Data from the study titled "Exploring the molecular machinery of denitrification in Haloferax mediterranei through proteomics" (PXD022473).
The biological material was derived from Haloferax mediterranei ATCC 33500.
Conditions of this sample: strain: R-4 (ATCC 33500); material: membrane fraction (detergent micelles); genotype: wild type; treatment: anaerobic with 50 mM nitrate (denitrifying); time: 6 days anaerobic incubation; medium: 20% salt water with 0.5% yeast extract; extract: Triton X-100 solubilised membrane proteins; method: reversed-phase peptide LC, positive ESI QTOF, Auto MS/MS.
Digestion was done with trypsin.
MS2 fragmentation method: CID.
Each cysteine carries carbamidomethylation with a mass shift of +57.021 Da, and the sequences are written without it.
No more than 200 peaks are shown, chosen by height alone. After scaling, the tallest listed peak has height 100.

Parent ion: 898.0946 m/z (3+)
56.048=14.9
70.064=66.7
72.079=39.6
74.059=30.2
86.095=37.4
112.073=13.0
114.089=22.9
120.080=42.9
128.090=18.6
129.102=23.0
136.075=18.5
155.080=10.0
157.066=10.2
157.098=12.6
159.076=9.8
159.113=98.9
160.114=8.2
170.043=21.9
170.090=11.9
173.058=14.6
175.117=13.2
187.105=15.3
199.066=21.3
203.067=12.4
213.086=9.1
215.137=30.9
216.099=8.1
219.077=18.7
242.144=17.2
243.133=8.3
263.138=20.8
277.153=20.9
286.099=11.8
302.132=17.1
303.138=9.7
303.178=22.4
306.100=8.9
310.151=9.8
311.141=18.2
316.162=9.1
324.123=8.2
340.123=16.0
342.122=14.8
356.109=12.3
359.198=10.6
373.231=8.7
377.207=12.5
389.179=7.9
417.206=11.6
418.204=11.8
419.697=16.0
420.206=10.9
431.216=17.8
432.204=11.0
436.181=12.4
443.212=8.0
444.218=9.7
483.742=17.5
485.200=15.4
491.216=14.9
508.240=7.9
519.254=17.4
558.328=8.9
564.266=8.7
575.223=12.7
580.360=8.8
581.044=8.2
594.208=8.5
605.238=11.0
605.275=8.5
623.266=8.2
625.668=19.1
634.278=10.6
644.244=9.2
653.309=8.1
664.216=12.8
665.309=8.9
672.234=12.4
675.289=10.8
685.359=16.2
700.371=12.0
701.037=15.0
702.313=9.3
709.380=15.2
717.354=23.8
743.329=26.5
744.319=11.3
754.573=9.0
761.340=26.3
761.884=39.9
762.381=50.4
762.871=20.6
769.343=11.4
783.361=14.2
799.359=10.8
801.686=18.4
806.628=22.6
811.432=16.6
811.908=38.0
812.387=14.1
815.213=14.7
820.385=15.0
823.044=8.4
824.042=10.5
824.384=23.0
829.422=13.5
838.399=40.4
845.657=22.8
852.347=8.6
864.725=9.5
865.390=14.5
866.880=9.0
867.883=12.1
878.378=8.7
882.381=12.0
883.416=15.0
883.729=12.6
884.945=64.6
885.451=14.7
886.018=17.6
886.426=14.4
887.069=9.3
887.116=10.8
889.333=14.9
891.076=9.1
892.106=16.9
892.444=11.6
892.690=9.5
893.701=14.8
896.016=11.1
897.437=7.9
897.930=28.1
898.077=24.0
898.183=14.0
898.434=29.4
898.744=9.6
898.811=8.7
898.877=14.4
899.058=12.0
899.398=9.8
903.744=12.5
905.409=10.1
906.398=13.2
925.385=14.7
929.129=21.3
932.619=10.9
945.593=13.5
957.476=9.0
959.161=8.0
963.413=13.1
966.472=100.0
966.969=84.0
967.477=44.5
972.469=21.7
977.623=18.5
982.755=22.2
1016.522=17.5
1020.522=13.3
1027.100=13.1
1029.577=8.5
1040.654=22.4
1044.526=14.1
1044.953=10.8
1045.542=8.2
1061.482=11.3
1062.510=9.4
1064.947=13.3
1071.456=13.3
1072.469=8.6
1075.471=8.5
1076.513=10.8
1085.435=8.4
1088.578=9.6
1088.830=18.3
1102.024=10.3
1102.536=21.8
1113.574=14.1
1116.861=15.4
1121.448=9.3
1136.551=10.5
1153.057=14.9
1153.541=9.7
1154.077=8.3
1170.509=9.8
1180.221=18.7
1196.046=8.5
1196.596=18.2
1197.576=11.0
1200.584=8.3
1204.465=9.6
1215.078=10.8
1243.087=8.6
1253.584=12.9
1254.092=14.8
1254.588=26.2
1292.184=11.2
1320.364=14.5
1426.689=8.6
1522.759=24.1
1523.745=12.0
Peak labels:
- y1 +R, 175.117
- y2 +Q, 303.178
- y3 +D, 418.204
- y6 +PHW, 838.399
- y6^2+, 419.697
- y8 +GA, 966.472
- y10 +GL, 1136.551
- y14, 1522.759
- y14^2+, 761.884
- y16^2+ +FV, 884.945
- y19^2+ +GVY, 1044.526
- y20^2+ +D, 1102.024
- y23^2+ +DST, 1253.584
- b2 +SV, 187.105
- b3 +D, 302.132
- b6 +STD, 605.238
- b8 +GV, 761.340
- b10 +YF, 1071.456
- b11 +V, 1170.509
- y6-18, 820.385
- y9-17, 1062.510
- y17-18^2+, 957.476
- b7-18, 644.244
- b8-18, 743.329
- b9-18, 906.398
- a2, 159.113
- precursor-18^3+, 892.106
- imm. P, 70.064
- imm. V, 72.079
- imm. T, 74.059
- imm. L/I, 86.095
- imm. F, 120.080
- imm. Y, 136.075
- y14^2+ M+1, 762.381
- y16^2+ M+1, 885.451
- precursor-18^3+ M+1, 892.444
- y8 M+1, 967.477
- y23^2+ M+1, 1254.092
- y23^2+ M+2, 1254.588
Candidate peptides:
* SVDSTDGVYFVPAFAGLGAPHWDQR, probability 90%
Mods: none
Molecular formula: C123H174N32O37
Monoisotopic mass: 2691.2718 Da
Error: -3.6 ppm
Bonds covered: 14 of 24
Protein's organism: Haloferax mediterranei
Precursor neutral mass: 2691.262 Da